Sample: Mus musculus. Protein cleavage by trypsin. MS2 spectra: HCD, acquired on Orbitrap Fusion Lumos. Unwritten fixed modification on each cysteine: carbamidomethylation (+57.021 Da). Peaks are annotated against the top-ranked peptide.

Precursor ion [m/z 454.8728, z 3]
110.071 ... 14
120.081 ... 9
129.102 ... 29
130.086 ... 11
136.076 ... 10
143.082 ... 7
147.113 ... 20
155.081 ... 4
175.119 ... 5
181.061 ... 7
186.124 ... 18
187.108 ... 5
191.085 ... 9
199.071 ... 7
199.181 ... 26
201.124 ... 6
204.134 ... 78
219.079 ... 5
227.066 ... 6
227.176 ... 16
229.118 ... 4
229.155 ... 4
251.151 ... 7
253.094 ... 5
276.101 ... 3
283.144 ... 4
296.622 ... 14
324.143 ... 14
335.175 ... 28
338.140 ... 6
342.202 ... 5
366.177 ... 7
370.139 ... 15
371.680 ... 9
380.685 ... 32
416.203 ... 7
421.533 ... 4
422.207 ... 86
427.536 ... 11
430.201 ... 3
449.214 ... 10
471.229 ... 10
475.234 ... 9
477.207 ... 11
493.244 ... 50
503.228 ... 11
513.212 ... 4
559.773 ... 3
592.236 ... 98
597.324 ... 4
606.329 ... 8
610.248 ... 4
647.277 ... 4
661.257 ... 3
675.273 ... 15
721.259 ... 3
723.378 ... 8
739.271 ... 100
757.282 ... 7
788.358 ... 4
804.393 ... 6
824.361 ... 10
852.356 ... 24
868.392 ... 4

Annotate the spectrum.
immonium H = 110.071 | y1-H2O = 129.102 | y1-NH3 = 130.086 | y1 = 147.113 | y2-H2O = 186.124 | y2-NH3 = 187.108 | internal SM-CO = 191.085 | internal DL-CO = 201.124 | y2 = 204.134 | internal SM = 219.079 | b2-H2O = 227.066 | internal DL = 229.118 | internal LH = 251.151 | internal HD = 253.094 | internal SMG = 276.101 | b5-H2O++ = 296.622 | y3 = 335.175 | internal DLH = 366.177 | b6-H2O++ = 370.139 | y4 = 422.207 | y9-CH4SO++ = 471.229 | y5-H2O = 475.234 | b4-H2O = 477.207 | y5 = 493.244 | y9++ = 503.228 | internal LHDM[Oxidation] = 513.212 | y10++ = 559.773 | b5-H2O = 592.236 | y6 = 606.329 | b5 = 610.248 | b6-H2O = 739.271 | b6 = 757.282 | y8-CH4SO = 804.393 | b7-H2O = 852.356 | y8 = 868.392

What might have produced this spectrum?
EDLHDM[Oxidation]LASMGK (0.99)

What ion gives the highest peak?
The peak at m/z 739.271 is b6-H2O: the first 6 residues (EDLHDM), charge 1+ after loss of water.

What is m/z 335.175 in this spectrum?
The m/z 335.175 peak is y3, meaning the last 3 residues (MGK), charge 1+.

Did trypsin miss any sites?
None.

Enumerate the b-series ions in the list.
b5 and b6.